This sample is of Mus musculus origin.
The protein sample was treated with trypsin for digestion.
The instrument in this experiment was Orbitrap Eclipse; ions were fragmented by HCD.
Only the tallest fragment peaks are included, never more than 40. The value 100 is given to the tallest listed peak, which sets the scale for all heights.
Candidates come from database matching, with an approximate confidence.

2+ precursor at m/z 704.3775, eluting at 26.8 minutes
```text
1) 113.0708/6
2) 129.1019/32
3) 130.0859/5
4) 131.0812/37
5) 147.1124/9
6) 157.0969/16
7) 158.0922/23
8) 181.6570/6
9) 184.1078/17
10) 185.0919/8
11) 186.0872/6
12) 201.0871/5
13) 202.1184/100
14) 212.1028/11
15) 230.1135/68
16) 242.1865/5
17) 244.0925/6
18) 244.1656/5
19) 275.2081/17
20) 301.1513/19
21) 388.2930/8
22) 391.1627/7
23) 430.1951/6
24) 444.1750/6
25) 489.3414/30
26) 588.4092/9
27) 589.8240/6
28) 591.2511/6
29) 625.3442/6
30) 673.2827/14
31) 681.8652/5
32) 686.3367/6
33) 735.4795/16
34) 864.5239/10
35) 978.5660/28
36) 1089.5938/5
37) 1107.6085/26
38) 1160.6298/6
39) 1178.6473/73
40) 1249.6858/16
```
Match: (+57.02)-TAAENEFVTLKK, 0.80
Precursor neutral mass: 1406.740 Da
Peak assignments: 129.10 -> y1-H2O+; 130.09 -> y1-NH3+; 131.08 -> a1+; 147.11 -> y1+; 201.09 -> int AE; 202.12 -> a2+; 212.10 -> b2-H2O+; 230.11 -> b2+; 242.19 -> int LK; 244.09 -> int EN; 275.21 -> y2+; 301.15 -> b3+; 388.29 -> y3+; 391.16 -> int NEF; 430.20 -> b4+; 444.18 -> int AENE; 489.34 -> y4+; 588.41 -> y5+; 589.82 -> y10++; 625.34 -> y11++; 673.28 -> b6+; 735.48 -> y6+; 864.52 -> y7+; 978.57 -> y8+; 1089.59 -> y9-H2O+; 1107.61 -> y9+; 1160.63 -> y10-H2O+; 1178.65 -> y10+; 1249.69 -> y11+